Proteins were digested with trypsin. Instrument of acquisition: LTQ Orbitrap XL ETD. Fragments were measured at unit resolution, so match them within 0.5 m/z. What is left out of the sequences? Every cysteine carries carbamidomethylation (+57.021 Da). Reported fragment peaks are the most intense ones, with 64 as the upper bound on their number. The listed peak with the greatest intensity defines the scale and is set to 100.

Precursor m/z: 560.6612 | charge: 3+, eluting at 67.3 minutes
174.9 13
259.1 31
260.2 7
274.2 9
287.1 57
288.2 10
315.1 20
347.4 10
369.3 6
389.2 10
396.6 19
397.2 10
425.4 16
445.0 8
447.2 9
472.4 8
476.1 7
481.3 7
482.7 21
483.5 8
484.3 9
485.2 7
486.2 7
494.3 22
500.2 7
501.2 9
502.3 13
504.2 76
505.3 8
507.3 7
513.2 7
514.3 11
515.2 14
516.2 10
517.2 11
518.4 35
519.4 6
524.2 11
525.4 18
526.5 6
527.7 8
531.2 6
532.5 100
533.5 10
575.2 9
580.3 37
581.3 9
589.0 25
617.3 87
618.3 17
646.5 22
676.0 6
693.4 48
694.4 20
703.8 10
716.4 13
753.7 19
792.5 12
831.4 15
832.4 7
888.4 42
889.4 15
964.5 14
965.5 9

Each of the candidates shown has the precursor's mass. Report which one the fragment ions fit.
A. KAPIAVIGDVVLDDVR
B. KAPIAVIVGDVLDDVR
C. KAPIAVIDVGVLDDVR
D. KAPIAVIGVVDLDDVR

(B)
How many b and y ions match? 18 for A, 24 for B, 18 for C and 17 for D.

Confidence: firm, 99%
Peak labels: 274.2 y2, 347.4 b7 2+, 389.2 y3, 396.6 b8 2+, 425.4 b9 2+, 445.0 y8 2+, 481.3 b5, 482.7 b10 2+, 486.2 y4-H2O, 494.3 y9 2+, 504.2 y4, 505.3 y4 isotope, 532.5 b11 2+, 580.3 b6, 581.3 b6 isotope, 589.0 b12 2+, 617.3 y5, 618.3 y5 isotope, 646.5 b13 2+, 693.4 b7, 694.4 b7 isotope, 703.8 b14 2+, 716.4 y6, 753.7 b15 2+, 792.5 b8, 831.4 y7, 832.4 y7 isotope, 888.4 y8, 889.4 y8 isotope, 964.5 b10, 965.5 b10 isotope